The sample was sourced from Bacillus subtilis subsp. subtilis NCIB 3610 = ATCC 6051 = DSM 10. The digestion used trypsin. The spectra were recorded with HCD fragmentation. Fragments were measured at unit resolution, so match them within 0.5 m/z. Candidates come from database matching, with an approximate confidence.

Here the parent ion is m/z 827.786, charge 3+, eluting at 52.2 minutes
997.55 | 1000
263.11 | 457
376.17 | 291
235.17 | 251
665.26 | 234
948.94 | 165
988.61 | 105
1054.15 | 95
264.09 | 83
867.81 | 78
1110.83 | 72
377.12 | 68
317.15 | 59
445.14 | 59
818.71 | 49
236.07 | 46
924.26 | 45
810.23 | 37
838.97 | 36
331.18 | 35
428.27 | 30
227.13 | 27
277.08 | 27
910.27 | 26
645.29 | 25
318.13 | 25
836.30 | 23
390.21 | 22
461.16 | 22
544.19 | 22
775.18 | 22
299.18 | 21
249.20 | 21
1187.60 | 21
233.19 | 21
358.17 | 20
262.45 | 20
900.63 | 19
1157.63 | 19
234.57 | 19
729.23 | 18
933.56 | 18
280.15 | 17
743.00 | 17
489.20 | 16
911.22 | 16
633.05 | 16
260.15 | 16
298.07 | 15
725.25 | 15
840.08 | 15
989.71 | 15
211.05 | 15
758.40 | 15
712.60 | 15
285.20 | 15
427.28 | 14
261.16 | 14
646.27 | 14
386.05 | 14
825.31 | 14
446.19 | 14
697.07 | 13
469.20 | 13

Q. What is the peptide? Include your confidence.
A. VYLLPPYTYVDRNEITVQGLK
Assignment confidence: firm, 99%

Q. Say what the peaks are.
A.
| m/z | ion |
|---|---|
| 317.15 | y3 |
| 445.14 | y4 |
| 544.19 | y5 |
| 645.29 | y6 |
| 1157.63 | y10 |
| 948.94 | y16++ |
| 263.11 | b2 |
| 376.17 | b3 |
| 299.18 | y3-H2O |
| 428.27 | y4-NH3 |
| 235.17 | a2 |
| 665.26 | y17+++ or b6-H2O |
| 377.12 | b3 isotope |
| 446.19 | y4 isotope |
| 646.27 | y6 isotope |